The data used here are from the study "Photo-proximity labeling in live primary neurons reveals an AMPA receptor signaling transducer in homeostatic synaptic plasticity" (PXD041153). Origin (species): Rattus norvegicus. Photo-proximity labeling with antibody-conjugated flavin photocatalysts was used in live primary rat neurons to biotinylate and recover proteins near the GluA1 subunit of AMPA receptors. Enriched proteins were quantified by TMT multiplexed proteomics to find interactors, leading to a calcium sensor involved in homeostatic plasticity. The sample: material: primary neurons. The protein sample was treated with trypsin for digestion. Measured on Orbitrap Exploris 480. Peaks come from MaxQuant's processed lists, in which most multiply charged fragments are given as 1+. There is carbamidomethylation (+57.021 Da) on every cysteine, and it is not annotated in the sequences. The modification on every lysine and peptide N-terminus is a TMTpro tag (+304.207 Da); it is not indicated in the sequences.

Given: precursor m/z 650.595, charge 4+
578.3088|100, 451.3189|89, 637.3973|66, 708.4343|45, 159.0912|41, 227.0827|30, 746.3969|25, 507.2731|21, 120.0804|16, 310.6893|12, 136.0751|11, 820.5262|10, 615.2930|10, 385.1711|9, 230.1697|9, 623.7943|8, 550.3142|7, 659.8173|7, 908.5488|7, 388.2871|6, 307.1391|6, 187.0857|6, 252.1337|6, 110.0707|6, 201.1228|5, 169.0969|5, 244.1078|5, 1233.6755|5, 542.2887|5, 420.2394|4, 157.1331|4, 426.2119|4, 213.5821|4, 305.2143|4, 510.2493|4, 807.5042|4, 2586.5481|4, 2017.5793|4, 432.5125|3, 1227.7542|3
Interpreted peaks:
451.3189 → y1
637.3973 → y2
708.4343 → y3
807.5042 → y4
908.5488 → y5
420.2394 → b1
507.2731 → b2
578.3088 → b3
746.3969 → b5
310.6893 → y2-NH3++
550.3142 → a3
169.0969 → internal AP
201.1228 → internal TV
244.1078 → internal GW
385.1711 → internal PATD
159.0912 → immonium W
305.2143 → whole tag
Ranked matches: {"DSAPATDGSGTALGWTVAWK": "90%"}
Backbone bonds with an ion: 9 of 19
Measured neutral mass: 2598.351 Da
Specificity: one end was not made by the enzyme
Order not fixed by the main ion series: P4-A5, T6-W15